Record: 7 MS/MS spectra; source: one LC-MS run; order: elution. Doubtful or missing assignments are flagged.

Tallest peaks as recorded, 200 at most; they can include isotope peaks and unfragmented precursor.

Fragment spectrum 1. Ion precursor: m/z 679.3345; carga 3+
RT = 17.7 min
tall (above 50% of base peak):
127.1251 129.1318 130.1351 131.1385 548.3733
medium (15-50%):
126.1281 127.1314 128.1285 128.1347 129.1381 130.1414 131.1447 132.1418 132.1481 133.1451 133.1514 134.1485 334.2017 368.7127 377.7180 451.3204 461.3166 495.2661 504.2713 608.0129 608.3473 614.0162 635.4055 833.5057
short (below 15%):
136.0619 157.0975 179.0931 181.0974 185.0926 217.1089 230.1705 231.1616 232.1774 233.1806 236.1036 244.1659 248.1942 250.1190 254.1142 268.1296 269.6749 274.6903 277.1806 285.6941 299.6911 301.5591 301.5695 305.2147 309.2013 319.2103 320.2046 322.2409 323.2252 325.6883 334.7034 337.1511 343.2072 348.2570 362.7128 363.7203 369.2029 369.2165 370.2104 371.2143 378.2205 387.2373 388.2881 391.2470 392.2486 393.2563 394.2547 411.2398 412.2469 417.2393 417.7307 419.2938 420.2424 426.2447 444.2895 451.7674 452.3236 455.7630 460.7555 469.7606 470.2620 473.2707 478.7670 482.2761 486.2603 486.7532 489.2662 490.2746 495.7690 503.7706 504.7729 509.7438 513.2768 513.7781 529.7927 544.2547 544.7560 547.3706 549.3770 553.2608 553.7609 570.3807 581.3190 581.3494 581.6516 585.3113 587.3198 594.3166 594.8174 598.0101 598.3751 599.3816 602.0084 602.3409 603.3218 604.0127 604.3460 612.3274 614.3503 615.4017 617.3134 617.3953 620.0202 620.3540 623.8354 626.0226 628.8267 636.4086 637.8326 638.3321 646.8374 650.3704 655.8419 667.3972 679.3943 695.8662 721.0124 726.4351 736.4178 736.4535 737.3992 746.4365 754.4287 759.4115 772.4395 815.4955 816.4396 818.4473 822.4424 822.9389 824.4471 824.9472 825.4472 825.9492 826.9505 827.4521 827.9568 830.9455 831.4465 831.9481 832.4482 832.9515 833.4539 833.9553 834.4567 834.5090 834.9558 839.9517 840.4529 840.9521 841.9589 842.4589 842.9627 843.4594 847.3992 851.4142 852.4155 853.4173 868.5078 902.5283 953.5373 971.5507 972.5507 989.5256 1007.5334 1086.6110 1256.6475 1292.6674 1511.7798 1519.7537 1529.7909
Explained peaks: reporter 126.1281 | reporter 127.1251 | reporter 127.1314 | reporter 128.1285 | reporter 128.1347 | reporter 129.1318 | reporter 129.1381 | reporter 130.1351 | reporter 130.1414 | reporter 131.1385 | reporter 131.1447 | reporter 132.1418 | reporter 132.1481 | reporter 133.1451 | reporter 133.1514 | reporter 134.1485 | int(SP-28) 157.0975 | int(SP) 185.0926 | b1^2 231.1616 | y2^2 274.6903 | b2^2 299.6911 | intact tag 305.2147 | y3-18^2 309.2013 | b3-98^2 334.2017 | b3-98^2 iso1 334.7034 | b4-98^2 377.7180 | b4-98^2 iso1 378.2205 | b5-98^2 426.2447 | y1 451.3204 | y6-98^2 451.7674 | y1 iso1 452.3236 | b1 461.3166 | b6-98^2 469.7606 | b6-98^2 iso1 470.2620 | b6-18^2 509.7438 | y2 548.3733 | y2 iso1 549.3770 | b7-98^2 553.2608 | b7-98^2 iso1 553.7609 | a2 570.3807 | b2-17 581.3494 | b2 598.3751 | b2 iso1 599.3816 | y3-18 617.3953 | y3 635.4055 | y3 iso1 636.4086 | b3-98 667.3972 | y4 736.4535 | b4-98 754.4287 | y5-18 815.4955 | y5 833.5057 | y5 iso1 834.5090 | y6-98 902.5283 | y8-98 1086.6110
Sequence: [TMTpro]-RHS[Phospho]SPSS[Phospho]PTSPK[TMTpro] - possible, 60%; or [TMTpro]-RHSS[Phospho]PSS[Phospho]PTSPK[TMTpro] - possible, 40%
The site of the modification is ambiguous.
Protein: Cyclin-dependent kinase 14 (Cdk14, O35495)
Position in protein: 117-128
Organism: Mus musculus

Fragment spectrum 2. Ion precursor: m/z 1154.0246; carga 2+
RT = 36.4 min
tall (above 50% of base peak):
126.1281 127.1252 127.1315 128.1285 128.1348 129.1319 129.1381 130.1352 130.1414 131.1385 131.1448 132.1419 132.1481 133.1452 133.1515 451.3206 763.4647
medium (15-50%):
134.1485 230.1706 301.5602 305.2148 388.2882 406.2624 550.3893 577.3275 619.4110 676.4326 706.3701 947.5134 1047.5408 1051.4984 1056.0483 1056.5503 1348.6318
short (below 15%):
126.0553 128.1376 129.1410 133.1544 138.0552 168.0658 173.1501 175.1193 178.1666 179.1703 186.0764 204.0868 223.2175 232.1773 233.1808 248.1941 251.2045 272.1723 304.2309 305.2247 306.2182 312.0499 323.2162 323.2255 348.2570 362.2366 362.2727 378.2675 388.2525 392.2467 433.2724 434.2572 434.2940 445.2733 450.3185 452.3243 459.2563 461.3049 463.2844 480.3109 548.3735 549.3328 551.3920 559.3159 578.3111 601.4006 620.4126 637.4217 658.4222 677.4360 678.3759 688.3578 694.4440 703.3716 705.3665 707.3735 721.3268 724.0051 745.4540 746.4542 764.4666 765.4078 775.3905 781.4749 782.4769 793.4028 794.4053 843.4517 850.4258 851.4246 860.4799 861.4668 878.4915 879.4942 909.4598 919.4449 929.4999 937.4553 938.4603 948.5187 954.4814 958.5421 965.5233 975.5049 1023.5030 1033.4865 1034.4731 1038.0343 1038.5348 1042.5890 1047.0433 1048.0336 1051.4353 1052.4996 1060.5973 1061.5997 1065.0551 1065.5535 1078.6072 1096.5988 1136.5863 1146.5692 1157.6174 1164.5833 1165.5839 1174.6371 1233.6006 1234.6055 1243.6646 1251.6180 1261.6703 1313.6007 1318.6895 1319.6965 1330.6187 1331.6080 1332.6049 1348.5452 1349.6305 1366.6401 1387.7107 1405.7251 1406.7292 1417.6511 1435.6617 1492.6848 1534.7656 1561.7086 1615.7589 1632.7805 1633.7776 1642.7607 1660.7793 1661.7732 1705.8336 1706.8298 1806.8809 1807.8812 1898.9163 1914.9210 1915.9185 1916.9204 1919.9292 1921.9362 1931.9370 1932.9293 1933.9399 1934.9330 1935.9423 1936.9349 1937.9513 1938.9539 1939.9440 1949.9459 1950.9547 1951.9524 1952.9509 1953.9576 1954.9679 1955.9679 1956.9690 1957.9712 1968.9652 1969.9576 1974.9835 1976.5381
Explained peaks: reporter 126.1281 | reporter 127.1252 | reporter 127.1315 | reporter 128.1285 | reporter 128.1348 | reporter 128.1376 | reporter 129.1319 | reporter 129.1381 | reporter 129.1410 | reporter 130.1352 | reporter 130.1414 | reporter 131.1385 | reporter 131.1448 | reporter 132.1419 | reporter 132.1481 | reporter 133.1452 | reporter 133.1515 | reporter 133.1544 | reporter 134.1485 | intact tag 305.2148 | intact tag iso1 306.2182 | a1 378.2675 | b1 406.2624 | y1-17 434.2940 | b2-18 445.2733 | y1 451.3206 | y1 iso1 452.3243 | b2 463.2844 | a3 549.3328 | y2 550.3893 | y2 iso1 551.3920 | b3-18 559.3159 | b3 577.3275 | y3-98 619.4110 | y3-98 iso1 620.4126 | y4-98 676.4326 | y4-98 iso1 677.4360 | a4 678.3759 | b4-18 688.3578 | b4 706.3701 | b4 iso1 707.3735 | y5-98 763.4647 | y5-98 iso1 764.4666 | a5 765.4078 | b5-18 775.3905 | b5 793.4028 | b5 iso1 794.4053 | b6 850.4258 | b6 iso1 851.4246 | y6-98 878.4915 | y6-98 iso1 879.4942 | a7 909.4598 | b7-18 919.4449 | b7 937.4553 | b7 iso1 938.4603 | a8 1023.5030 | b8-18 1033.4865 | b8-17 1034.4731 | b8 1051.4984 | b8 iso1 1052.4996 | a9 1136.5863 | b9-18 1146.5692 | b9 1164.5833 | b9 iso1 1165.5839 | b10-98 1233.6006 | b10-98 iso1 1234.6055 | b11-98 1348.6318 | b11-98 iso1 1349.6305 | b12-98 1435.6617 | b13-98 1492.6848
Sequence: [TMTpro]-TGNESGSNLS[Phospho]DSGS[Phospho]VK[TMTpro] - confident, 98%
Precursor mass error: +0.9 ppm

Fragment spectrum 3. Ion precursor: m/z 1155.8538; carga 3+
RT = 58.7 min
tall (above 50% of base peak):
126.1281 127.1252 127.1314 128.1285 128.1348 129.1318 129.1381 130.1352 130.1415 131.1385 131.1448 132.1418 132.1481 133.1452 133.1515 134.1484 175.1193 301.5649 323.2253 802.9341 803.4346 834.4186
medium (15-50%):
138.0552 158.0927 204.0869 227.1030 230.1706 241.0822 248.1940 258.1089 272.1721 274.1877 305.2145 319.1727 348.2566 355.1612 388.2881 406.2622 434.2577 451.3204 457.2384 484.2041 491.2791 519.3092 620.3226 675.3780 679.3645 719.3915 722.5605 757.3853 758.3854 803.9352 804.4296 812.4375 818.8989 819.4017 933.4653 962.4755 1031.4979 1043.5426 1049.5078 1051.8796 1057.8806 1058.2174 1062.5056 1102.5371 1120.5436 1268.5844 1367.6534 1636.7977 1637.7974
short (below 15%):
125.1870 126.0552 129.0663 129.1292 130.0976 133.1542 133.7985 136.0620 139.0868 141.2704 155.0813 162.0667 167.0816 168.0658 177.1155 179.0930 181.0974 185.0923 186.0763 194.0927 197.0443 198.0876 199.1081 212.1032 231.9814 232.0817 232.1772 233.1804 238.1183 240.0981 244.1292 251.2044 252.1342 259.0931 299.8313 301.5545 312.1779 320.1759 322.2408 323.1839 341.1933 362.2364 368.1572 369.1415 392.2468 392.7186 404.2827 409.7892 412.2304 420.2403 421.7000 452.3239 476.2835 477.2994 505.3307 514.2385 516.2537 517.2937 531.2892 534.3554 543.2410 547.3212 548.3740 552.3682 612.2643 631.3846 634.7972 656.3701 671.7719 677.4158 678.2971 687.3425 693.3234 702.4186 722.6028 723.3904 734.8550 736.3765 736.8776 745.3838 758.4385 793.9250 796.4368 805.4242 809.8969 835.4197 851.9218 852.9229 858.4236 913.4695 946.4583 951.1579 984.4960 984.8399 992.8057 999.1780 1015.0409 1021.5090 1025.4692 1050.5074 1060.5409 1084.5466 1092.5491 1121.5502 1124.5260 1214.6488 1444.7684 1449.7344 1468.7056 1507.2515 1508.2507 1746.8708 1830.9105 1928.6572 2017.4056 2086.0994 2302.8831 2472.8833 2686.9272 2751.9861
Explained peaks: reporter 126.1281 | reporter 127.1252 | reporter 127.1314 | reporter 128.1285 | reporter 128.1348 | reporter 129.1292 | reporter 129.1318 | reporter 129.1381 | reporter 130.1352 | reporter 130.1415 | reporter 131.1385 | reporter 131.1448 | reporter 132.1418 | reporter 132.1481 | reporter 133.1452 | reporter 133.1515 | reporter 133.1542 | reporter 134.1484 | y1-17 158.0927 | y1 175.1193 | intact tag 305.2145 | int(PEQ) 355.1612 | b1 362.2364 | y4 476.2835 | int(PEQE) 484.2041 | b2 491.2791 | y5 547.3212 | int(PEQEQ) 612.2643 | b3 620.3226 | y11-98^2 634.7972 | y6 675.3780 | b4 719.3915 | y13-98^2 734.8550 | y15-98^2 818.8989 | y15-98^2 iso1 819.4017 | b5 834.4186 | b5 iso1 835.4197 | y8 933.4653 | b6 962.4755 | a7 1021.5090 | b7-18 1031.4979 | b7 1049.5078 | b7 iso1 1050.5074 | y9 1062.5056 | a8 1092.5491 | b8-18 1102.5371 | b8 1120.5436 | b8 iso1 1121.5502 | y20-98^2 1124.5260 | y11-98 1268.5844 | y12-98 1367.6534 | y13-98 1468.7056 | y15-98 1636.7977 | y15-98 iso1 1637.7974
Sequence: [TMTpro]-GEEVDQSAPEQEQPATVS[Phospho]HEEEQASTIR - probable, 90%
Precursor mass error: -4.2 ppm
Protein: Band 4.1-like protein 3 (Epb41l3, Q9WV92)
Position in protein: 750-777
Organism: Mus musculus

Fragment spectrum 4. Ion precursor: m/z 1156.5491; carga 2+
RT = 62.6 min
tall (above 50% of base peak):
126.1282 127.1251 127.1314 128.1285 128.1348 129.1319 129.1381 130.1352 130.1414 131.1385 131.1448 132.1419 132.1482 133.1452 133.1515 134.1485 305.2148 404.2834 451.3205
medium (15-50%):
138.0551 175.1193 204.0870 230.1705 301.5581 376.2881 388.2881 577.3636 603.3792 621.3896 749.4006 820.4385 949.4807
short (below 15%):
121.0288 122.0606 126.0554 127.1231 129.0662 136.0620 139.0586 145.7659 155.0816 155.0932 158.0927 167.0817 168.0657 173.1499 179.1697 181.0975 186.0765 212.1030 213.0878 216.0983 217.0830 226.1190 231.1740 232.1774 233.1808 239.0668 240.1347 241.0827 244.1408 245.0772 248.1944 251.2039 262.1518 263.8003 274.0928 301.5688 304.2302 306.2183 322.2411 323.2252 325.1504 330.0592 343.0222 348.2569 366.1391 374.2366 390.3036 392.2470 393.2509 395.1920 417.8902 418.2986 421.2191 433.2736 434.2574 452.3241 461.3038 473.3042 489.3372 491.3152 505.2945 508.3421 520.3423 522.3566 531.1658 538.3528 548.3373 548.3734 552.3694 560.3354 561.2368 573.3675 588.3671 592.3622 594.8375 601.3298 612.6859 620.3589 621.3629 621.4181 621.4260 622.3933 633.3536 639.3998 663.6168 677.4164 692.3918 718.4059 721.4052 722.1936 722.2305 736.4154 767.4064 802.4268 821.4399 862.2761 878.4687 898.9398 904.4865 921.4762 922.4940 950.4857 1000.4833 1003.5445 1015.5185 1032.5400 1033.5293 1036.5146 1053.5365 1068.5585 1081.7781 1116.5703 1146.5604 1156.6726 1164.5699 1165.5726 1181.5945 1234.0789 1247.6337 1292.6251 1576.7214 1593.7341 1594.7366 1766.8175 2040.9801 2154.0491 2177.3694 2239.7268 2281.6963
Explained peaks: reporter 126.1282 | reporter 127.1231 | reporter 127.1251 | reporter 127.1314 | reporter 128.1285 | reporter 128.1348 | reporter 129.1319 | reporter 129.1381 | reporter 130.1352 | reporter 130.1414 | reporter 131.1385 | reporter 131.1448 | reporter 132.1419 | reporter 132.1482 | reporter 133.1452 | reporter 133.1515 | reporter 134.1485 | intact tag 305.2148 | intact tag iso1 306.2183 | a1 376.2881 | b1 404.2834 | y1 451.3205 | y1 iso1 452.3241 | b2-18 473.3042 | b2 491.3152 | y2-98 520.3423 | a3 592.3622 | b3 620.3589 | b3 iso1 621.3629 | y3-98 621.3896 | y3-98 iso1 622.3933 | a4 721.4052 | y4-98 736.4154 | b4 749.4006 | b5-18 802.4268 | b5 820.4385 | b5 iso1 821.4399 | y5-98 922.4940 | b6 949.4807 | b6 iso1 950.4857 | b7 1036.5146 | b8-18 1146.5604 | b8 1164.5699 | b8 iso1 1165.5726 | b9 1292.6251 | b11-17 1576.7214 | b11 1593.7341 | b11 iso1 1594.7366
Sequence: [TMTpro]-VSEEAESQQWDTS[Phospho]K[TMTpro] - possible, 60%; or [TMTpro]-VSEEAESQQWDT[Phospho]SK[TMTpro] - unlikely, 35%
The site of the modification is ambiguous.
Protein: Spectrin beta chain, non-erythrocytic 1 (Sptbn1, Q62261)
Position in protein: 2109-2122
Organism: Mus musculus

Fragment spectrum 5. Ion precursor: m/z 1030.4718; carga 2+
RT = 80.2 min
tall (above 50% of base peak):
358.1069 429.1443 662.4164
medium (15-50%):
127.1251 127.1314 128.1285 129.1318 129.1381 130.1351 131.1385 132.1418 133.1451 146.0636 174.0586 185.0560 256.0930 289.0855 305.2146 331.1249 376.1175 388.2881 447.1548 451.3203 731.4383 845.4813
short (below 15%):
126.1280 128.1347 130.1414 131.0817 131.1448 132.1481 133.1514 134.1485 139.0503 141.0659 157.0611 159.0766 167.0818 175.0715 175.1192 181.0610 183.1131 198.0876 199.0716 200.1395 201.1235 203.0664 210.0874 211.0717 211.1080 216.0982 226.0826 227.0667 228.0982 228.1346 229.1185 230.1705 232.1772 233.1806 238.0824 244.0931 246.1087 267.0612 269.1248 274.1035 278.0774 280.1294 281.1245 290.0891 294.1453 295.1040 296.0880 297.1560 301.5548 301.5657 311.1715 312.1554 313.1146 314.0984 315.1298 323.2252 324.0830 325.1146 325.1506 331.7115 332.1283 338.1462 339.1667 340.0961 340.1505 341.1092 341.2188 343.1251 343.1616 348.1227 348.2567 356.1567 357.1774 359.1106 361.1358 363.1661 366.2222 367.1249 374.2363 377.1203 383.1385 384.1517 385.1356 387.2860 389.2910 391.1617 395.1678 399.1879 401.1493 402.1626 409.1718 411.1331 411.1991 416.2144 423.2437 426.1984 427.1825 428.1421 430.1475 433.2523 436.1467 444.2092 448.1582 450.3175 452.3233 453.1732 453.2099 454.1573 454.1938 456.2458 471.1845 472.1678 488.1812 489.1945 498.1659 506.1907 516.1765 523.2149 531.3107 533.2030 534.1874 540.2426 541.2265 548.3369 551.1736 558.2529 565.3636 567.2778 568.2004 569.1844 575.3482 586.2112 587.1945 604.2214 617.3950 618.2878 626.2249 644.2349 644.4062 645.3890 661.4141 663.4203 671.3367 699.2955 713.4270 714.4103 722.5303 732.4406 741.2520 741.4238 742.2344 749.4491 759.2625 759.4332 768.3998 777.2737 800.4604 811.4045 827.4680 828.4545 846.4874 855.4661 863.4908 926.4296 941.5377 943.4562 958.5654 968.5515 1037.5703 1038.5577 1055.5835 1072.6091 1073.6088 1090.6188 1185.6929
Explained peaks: reporter 126.1280 | reporter 127.1251 | reporter 127.1314 | reporter 128.1285 | reporter 128.1347 | reporter 129.1318 | reporter 129.1381 | reporter 130.1351 | reporter 130.1414 | int(SA-28) 131.0817 | reporter 131.1385 | reporter 131.1448 | reporter 132.1418 | reporter 132.1481 | reporter 133.1451 | reporter 133.1514 | reporter 134.1485 | int(SA-18) 141.0659 | a1 146.0636 | int(SA) 159.0766 | b1 174.0586 | int(DS-28) 175.0715 | int(DS-18) 185.0560 | int(SQ-18) 198.0876 | int(IN-28) 200.1395 | int(DI-28) 201.1235 | int(DS) 203.0664 | int(SQ) 216.0982 | int(SAS-18) 228.0982 | int(IN) 228.1346 | int(DI) 229.1185 | int(QD) 244.0931 | int(SAS) 246.1087 | int(DSA-18) 256.0930 | int(DSA) 274.1035 | b2 289.0855 | b2 iso1 290.0891 | intact tag 305.2146 | int(SQD-18) 313.1146 | int(SQD) 331.1249 | int(SQD) iso1 332.1283 | int(INL) 341.2188 | int(DIN) 343.1616 | a3 348.1227 | int(QDI) 357.1774 | b3-18 358.1069 | b3-18 iso1 359.1106 | int(DSAS) 361.1358 | b3 376.1175 | b3 iso1 377.1203 | int(ASQD) 402.1626 | b4-18 429.1443 | b4-18 iso1 430.1475 | int(SQDI) 444.2092 | b4 447.1548 | b4 iso1 448.1582 | y1 451.3203 | y1 iso1 452.3233 | int(DINL) 456.2458 | a5 506.1907 | b5-18 516.1765 | b5 534.1874 | y2-17 548.3369 | y2 565.3636 | b6-18 644.2349 | y3-18 644.4062 | y3-17 645.3890 | y3 662.4164 | y3 iso1 663.4203 | y4-98 731.4383 | y4-98 iso1 732.4406 | b7-18 759.2625 | b7 777.2737 | y4-18 811.4045 | y5-98 845.4813 | y5-98 iso1 846.4874 | y5-17 926.4296 | y5 943.4562 | y6-98 958.5654 | y7-98 1072.6091 | y7-98 iso1 1073.6088 | y8-98 1185.6929
Sequence: [Acetyl]-MDSASQDINLNS[Phospho]PNK[TMTpro] - confident, 99%
Precursor mass error: +1.8 ppm
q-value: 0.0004
Protein: Tumor protein D54 (Tpd52l2, Q9CYZ2)
Position in protein: 1-15
Organism: Mus musculus

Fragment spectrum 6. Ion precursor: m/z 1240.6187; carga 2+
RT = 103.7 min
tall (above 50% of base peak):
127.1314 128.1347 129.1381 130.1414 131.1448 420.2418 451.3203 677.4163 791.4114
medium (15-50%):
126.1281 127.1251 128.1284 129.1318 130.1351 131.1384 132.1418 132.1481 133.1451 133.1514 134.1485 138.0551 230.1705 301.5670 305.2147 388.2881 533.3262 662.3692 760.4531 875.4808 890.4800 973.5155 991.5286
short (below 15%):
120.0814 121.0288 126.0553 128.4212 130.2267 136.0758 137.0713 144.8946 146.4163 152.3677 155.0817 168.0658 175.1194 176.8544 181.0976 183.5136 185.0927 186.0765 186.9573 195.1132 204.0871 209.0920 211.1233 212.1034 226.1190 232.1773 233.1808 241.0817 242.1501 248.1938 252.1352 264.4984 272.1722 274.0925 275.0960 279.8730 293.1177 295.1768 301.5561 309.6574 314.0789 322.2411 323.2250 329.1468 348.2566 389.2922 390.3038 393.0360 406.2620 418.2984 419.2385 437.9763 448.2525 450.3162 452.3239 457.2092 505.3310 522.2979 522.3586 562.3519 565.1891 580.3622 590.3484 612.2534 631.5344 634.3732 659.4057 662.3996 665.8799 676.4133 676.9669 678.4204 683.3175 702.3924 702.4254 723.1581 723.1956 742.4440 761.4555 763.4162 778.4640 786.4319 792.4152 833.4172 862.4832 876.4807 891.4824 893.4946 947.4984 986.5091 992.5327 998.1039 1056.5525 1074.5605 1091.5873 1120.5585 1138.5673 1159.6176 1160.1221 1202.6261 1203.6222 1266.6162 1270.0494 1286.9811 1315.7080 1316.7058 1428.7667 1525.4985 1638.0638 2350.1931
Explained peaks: reporter 126.1281 | reporter 127.1251 | reporter 127.1314 | reporter 128.1284 | reporter 128.1347 | reporter 129.1318 | reporter 129.1381 | reporter 130.1351 | reporter 130.1414 | reporter 131.1384 | reporter 131.1448 | reporter 132.1418 | reporter 132.1481 | reporter 133.1451 | reporter 133.1514 | reporter 134.1485 | int(QL) 242.1501 | intact tag 305.2147 | b1 420.2418 | y1 451.3203 | y1 iso1 452.3239 | a2 505.3310 | b2 533.3262 | y2-18 562.3519 | y2 580.3622 | a3 634.3732 | y3-18 659.4057 | b3 662.3692 | y3 677.4163 | y3 iso1 678.4204 | y4-98 760.4531 | y4-98 iso1 761.4555 | a4 763.4162 | b4 791.4114 | b4 iso1 792.4152 | a5 862.4832 | y5-98 875.4808 | y5-98 iso1 876.4807 | b5 890.4800 | b5 iso1 891.4824 | b6-18 973.5155 | b6 991.5286 | b6 iso1 992.5327 | b7-64 1074.5605 | b7-18 1120.5585 | b7 1138.5673 | b8-64 1202.6261 | b8-64 iso1 1203.6222 | b8 1266.6162 | b9-64 1315.7080 | b9-64 iso1 1316.7058
Sequence: [TMTpro]-DLEEVTM[Oxidation]QLQDT[Phospho]PEK[TMTpro] - probable, 90%
Precursor mass error: +7.2 ppm
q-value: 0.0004
Protein: Gamma-aminobutyric acid type B receptor subunit 2 (Gabbr2, Q80T41)
Position in protein: 807-821
Organism: Mus musculus

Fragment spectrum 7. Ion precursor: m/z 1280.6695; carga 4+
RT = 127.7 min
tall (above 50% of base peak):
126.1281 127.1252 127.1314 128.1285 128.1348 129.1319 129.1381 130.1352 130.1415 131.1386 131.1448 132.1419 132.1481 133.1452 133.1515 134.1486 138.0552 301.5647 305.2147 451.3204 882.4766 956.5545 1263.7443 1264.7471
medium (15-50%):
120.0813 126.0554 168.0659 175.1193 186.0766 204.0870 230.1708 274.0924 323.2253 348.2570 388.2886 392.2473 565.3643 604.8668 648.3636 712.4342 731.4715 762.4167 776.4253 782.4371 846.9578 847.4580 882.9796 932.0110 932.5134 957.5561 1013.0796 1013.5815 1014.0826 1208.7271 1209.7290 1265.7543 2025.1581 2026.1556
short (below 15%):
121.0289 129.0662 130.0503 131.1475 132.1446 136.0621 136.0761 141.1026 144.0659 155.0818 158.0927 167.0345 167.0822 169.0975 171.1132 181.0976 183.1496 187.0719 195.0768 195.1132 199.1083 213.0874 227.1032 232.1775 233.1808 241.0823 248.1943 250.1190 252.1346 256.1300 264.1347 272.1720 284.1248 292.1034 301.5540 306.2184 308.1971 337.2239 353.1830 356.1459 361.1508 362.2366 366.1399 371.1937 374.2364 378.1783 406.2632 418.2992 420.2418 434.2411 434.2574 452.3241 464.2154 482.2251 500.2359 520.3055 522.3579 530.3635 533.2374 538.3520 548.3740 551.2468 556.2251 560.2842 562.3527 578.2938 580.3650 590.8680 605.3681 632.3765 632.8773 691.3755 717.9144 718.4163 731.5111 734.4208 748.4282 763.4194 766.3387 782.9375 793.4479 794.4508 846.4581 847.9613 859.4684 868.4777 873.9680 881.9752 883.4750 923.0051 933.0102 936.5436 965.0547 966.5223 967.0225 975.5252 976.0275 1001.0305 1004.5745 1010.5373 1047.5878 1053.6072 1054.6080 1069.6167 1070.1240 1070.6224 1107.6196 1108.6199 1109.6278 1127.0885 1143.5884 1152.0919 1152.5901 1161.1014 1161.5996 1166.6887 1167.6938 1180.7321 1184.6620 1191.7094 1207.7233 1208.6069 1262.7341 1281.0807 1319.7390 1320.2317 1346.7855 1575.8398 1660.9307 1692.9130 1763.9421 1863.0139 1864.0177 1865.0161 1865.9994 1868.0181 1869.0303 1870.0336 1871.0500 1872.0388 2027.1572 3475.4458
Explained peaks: Imm-F 120.0813 | reporter 126.1281 | reporter 127.1252 | reporter 127.1314 | reporter 128.1285 | reporter 128.1348 | reporter 129.1319 | reporter 129.1381 | reporter 130.1352 | reporter 130.1415 | reporter 131.1386 | reporter 131.1448 | reporter 131.1475 | reporter 132.1419 | reporter 132.1446 | reporter 132.1481 | reporter 133.1452 | reporter 133.1515 | reporter 134.1486 | int(PGP) 252.1346 | intact tag 305.2147 | intact tag iso1 306.2184 | int(PPL) 308.1971 | int(PEE) 356.1459 | int(PTAT) 371.1937 | b1 392.2473 | y1 451.3204 | y1 iso1 452.3241 | int(PTATE) 500.2359 | b2 520.3055 | int(PEEEA) 556.2251 | y2 565.3643 | b5^2 604.8668 | b5^2 iso1 605.3681 | y8^2 632.3765 | y8^2 iso1 632.8773 | b3 648.3636 | y3 712.4342 | b7^2 717.9144 | b7^2 iso1 718.4163 | a4 748.4282 | b4 776.4253 | b8^2 782.4371 | b8^2 iso1 782.9375 | b9^2 846.9578 | b9^2 iso1 847.4580 | b9^2 iso2 847.9613 | b10-17^2 873.9680 | b10^2 882.4766 | b10^2 iso1 882.9796 | b10^2 iso2 883.4750 | b11-18^2 923.0051 | b11^2 932.0110 | b11^2 iso1 932.5134 | b11^2 iso2 933.0102 | y5 956.5545 | y5 iso1 957.5561 | b12-18^2 966.5223 | b12-18^2 iso1 967.0225 | b12^2 975.5252 | b12^2 iso1 976.0275 | b13-17^2 1010.5373 | b16-98^2 1161.1014 | b16-98^2 iso1 1161.5996 | y7 1166.6887 | y7 iso1 1167.6938 | a5 1180.7321 | b5-17 1191.7094 | b5 1208.7271 | b5 iso1 1209.7290 | y8 1263.7443 | y8 iso1 1264.7471 | y8 iso2 1265.7543 | y9-64 1346.7855 | y13-64 1660.9307 | b9 1692.9130 | b10 1763.9421 | b11 1863.0139 | b11 iso1 1864.0177 | b11 iso2 1865.0161 | y17-64 2025.1581 | y17-64 iso1 2026.1556 | y17-64 iso2 2027.1572
Sequence: [TMTpro]-SQQQK[TMTpro]PEEEAVSSSQS[Phospho]PTATEIPGPLGSGLM[Oxidation]PPLPFFNK[TMTpro] - possible, 50%; or [TMTpro]-SQQQK[TMTpro]PEEEAVSSS[Phospho]QSPTATEIPGPLGSGLM[Oxidation]PPLPFFNK[TMTpro] - unlikely, 15%; or [TMTpro]-SQQQK[TMTpro]PEEEAVSS[Phospho]SQSPTATEIPGPLGSGLM[Oxidation]PPLPFFNK[TMTpro] - unlikely, 10%; or [TMTpro]-SQQQK[TMTpro]PEEEAVS[Phospho]SSQSPTATEIPGPLGSGLM[Oxidation]PPLPFFNK[TMTpro] - unlikely, 5%; or something unlisted - unlikely, 20%
The site of the modification is ambiguous.
Protein: Reticulon-1 (Rtn1, Q8K0T0)
Position in protein: 552-590
Organism: Mus musculus

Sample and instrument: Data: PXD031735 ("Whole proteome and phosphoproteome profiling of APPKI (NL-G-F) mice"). The sample originates from Mus musculus. Sample details: material: brain. Proteins were subjected to digestion with trypsin. MS instrument: Q Exactive HF | fragmentation: HCD.